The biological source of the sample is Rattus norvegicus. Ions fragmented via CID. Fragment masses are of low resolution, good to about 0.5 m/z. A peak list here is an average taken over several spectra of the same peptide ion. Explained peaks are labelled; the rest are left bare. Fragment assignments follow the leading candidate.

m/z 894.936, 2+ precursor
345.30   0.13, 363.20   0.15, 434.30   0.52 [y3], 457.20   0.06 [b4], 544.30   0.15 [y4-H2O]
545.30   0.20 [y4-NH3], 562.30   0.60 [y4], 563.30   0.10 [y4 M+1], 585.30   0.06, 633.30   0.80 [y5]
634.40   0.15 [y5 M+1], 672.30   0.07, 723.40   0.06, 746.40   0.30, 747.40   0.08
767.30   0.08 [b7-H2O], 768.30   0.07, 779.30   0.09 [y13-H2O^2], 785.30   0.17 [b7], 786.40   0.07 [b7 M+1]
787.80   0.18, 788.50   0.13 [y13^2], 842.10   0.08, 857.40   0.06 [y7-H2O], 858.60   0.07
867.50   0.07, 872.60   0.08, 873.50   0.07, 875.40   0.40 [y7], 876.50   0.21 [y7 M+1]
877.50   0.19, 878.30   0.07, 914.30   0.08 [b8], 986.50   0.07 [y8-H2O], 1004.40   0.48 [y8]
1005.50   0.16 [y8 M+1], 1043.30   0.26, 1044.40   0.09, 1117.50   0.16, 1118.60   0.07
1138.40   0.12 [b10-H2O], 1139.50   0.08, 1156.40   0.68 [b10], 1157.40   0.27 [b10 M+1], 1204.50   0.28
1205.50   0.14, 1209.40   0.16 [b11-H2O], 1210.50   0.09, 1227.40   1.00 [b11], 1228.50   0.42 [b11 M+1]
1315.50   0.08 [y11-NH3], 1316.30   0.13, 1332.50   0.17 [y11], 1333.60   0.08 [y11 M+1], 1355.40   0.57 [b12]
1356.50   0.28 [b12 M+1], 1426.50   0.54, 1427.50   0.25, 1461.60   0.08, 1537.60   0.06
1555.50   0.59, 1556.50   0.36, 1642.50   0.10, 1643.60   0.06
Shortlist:
1. VNQDLQSELEAQCRR (confidence 98%)
Formula: C71H121N25O27S
Explained intensity: 63%
Cleavages seen: 7 of 14